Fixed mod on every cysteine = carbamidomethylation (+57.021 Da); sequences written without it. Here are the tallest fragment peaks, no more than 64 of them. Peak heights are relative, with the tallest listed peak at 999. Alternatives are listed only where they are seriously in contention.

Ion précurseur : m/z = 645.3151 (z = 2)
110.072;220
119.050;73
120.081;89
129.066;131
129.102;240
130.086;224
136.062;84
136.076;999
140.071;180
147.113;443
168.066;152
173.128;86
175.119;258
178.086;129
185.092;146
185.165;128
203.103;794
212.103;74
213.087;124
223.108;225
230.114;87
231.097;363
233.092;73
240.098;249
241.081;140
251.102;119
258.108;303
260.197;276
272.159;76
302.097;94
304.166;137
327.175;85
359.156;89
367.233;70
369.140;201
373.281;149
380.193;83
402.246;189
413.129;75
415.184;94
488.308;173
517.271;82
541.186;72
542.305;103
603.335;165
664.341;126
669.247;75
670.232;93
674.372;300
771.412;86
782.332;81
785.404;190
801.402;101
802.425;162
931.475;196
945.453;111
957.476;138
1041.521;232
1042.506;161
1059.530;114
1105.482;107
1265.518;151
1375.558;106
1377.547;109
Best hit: TEQEQADDLIK
Estimated confidence: 99%
Modified residues: none
Calculated mass: 1288.6147 Da
Error: +0.8 ppm
Matched intensity: 42%
Bond coverage: 9 of 10
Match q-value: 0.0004
Taxon: Spodoptera frugiperda
Measured neutral mass: 1288.616 Da
Order not shown by the fragments: T1-E2
Fragment annotation:
203.103 → a2
147.113 → y1
231.097 → b2
674.372 → y6
260.197 → y2
129.102 → y1-H2O
1041.521 → y9-H2O
130.086 → y1-NH3
931.475 → y8
785.404 → y7-NH3
488.308 → y4
603.335 → y5
802.425 → y7
1042.506 → y9-NH3
373.281 → y3
213.087 → b2-H2O
1059.530 → y9
415.184 → int ADDL
302.097 → int ADD
359.156 → b3

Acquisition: Organisms in this study: Spodoptera frugiperda and Trichoplusia ni. Sample details: strain: Sf21; material: cells; extract: tryptic peptides, high pH reversed-phase prefractionated; method: MaxQuant Andromeda peak list, HCD FTMS. The protease here was trypsin. The software merged each recognised isotope cluster into one peak at charge 1.